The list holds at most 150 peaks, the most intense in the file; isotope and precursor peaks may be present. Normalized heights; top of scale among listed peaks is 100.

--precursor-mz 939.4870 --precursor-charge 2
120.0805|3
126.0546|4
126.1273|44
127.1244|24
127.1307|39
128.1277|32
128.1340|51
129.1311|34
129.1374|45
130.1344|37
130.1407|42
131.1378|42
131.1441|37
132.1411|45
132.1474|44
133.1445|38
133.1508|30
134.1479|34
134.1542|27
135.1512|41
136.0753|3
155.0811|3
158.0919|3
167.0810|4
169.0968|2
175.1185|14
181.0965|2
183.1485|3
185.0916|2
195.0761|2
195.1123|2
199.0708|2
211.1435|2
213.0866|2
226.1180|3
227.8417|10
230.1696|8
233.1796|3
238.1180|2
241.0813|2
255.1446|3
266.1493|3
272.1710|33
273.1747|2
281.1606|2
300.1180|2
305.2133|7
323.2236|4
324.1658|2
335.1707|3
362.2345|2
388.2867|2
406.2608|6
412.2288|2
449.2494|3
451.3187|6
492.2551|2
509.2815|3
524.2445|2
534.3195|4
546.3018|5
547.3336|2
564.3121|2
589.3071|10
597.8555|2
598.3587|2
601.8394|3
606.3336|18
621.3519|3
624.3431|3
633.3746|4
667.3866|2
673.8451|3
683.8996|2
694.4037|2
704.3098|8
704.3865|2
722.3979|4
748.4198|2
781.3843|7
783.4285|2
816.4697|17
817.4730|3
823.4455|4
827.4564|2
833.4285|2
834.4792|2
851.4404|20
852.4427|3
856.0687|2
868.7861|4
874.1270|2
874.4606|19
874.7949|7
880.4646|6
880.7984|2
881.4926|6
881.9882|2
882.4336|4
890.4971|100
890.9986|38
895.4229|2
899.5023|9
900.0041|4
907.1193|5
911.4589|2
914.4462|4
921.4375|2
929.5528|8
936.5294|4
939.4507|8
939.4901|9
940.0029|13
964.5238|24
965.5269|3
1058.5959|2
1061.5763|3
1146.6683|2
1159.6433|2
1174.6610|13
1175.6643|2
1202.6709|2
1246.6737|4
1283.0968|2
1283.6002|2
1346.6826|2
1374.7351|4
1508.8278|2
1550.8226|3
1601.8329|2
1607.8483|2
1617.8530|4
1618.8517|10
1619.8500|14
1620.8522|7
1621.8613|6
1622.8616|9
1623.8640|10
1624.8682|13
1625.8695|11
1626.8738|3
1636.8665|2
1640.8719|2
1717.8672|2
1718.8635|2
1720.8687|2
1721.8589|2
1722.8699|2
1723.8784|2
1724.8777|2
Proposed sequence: (tmtpro)-TQSTEIPLPPAS(ph)PR
Certainty: 0.99
Formula: C73[13C]7H134N19[15N]2O28P
Theoretical neutral mass: 1876.9620 Da
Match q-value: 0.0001
Protein: Serine/threonine-protein kinase WNK3 (WNK3, Q9BYP7)
Location: 1574-1587
Organism: Homo sapiens
Observed mass: 1876.959 Da
Residues the ladder does not order: P9-S12
Labelled peaks:
mz,ion
890.4971,prec-H3PO4++
128.1340,reporter
129.1374,reporter
132.1411,reporter
132.1474,reporter
126.1273,reporter
130.1407,reporter
131.1378,reporter
135.1512,reporter
127.1307,reporter
133.1445,reporter
890.9986,prec-H3PO4++ iso1
130.1344,reporter
131.1441,reporter
134.1479,reporter
129.1311,reporter
272.1710,y2
128.1277,reporter
133.1508,reporter
134.1542,reporter
964.5238,b6
127.1244,reporter
851.4404,b5
606.3336,y6-H3PO4
816.4697,y8-H3PO4
175.1185,y1
1174.6610,b8
939.4901,prec++
704.3098,y6
929.5528,y9-H3PO4
305.2133,cleaved tag
406.2608,b1
722.3979,b4
1246.6737,y12-H3PO4
534.3195,b2
914.4462,y8
823.4455,a5
936.5294,a6
1374.7351,y13-H3PO4
965.5269,b6 iso1
509.2815,y5-H3PO4
621.3519,b3
255.1446,y2-NH3
1061.5763,b7
158.0919,y1-NH3
266.1493,PPA internal
183.1485,IP-CO internal
817.4730,y8-H3PO4 iso1
852.4427,b5 iso1
1508.8278,b12-H3PO4
1175.6643,b8 iso1
169.0968,PA internal
1159.6433,y11-H3PO4
195.1123,PP internal
1058.5959,y10-H3PO4
694.4037,a4
211.1435,IP internal
1146.6683,a8
833.4285,b5-H2O
412.2288,y4-H3PO4
704.3865,b4-H2O
273.1747,y2 iso1

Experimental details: Species of origin: Homo sapiens. Sample details: method: TMTpro 18-plex, Orbitrap HCD MS2. Protease used: trypsin. Dissociation method: HCD.